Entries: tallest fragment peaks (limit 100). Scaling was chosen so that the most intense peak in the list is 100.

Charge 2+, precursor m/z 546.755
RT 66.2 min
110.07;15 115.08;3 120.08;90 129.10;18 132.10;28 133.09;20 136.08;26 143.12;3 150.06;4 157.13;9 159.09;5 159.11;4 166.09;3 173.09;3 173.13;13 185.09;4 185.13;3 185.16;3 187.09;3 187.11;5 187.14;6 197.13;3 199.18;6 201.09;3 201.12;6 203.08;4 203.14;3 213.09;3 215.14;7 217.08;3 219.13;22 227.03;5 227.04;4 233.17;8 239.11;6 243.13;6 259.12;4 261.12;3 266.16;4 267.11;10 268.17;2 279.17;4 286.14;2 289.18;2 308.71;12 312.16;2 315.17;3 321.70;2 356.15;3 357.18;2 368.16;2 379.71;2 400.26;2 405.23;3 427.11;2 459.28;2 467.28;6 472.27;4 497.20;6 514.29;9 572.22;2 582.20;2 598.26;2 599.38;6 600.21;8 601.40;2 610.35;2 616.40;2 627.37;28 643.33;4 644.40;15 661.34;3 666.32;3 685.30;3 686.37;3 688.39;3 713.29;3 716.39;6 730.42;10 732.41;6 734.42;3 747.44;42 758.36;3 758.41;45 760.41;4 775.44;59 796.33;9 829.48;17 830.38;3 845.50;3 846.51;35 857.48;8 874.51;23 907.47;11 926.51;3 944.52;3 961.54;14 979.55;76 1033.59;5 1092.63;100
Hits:
#1 HETECITFL, 99%
Matched intensity: 18%; Bond coverage: 7 of 8; Protein: Oxysterols receptor LXR-beta (NR1H2, P55055); Location: 321-329
Peak identities:
120.08,imm(F)
132.10,y1
110.07,imm(H)
267.11,b2
796.33,b7-H2O
600.21,b5
239.11,a2
497.20,b4
279.17,y2
685.30,a6
713.29,b6
572.22,a5
582.20,b5-H2O
368.16,b3

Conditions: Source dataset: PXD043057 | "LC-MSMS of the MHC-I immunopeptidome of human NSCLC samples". The sample is from Homo sapiens. The sample: material: lung tumor tissue; clinical group: non-small cell lung carcinoma; extract: MHC class I immunoprecipitation (W6/32), eluted peptides. The peptides were analyzed without enzymatic digestion. The instrument was orbitrap.